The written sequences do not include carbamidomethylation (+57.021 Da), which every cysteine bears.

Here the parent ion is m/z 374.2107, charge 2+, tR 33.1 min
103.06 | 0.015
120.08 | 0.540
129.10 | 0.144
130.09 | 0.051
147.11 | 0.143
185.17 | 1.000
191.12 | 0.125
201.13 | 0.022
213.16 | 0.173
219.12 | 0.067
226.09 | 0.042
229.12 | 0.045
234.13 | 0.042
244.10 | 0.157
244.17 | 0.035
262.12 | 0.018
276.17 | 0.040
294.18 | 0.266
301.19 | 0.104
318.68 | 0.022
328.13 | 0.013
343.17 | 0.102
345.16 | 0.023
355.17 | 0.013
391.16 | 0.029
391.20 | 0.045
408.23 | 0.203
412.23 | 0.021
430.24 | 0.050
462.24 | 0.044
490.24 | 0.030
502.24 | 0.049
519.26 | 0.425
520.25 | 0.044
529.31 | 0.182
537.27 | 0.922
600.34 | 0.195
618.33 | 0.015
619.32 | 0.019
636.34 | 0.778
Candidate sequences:
  FAVEGPK - 99%
PTMs: none
Theoretical neutral mass: 746.3963 Da
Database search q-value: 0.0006
Source protein: Albumin (ALB, P02769)
Location: 591-597
Cleavage: one end was not made by the enzyme
Order not fixed by the main ion series: none
Interpreted peaks:
147.11  y1
244.17  y2
301.19  y3
430.24  y4
529.31  y5
600.34  y6
219.12  b2
129.10  y1-H2O
130.09  y1-NH3
412.23  y4-H2O
191.12  a2
120.08  imm. F

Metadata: Sample conditions: material: bacterial cells; medium: meat simulation medium; time: exponential growth phase. The digestion used trypsin. Instrument and fragmentation method: Q Exactive HF-X, HCD.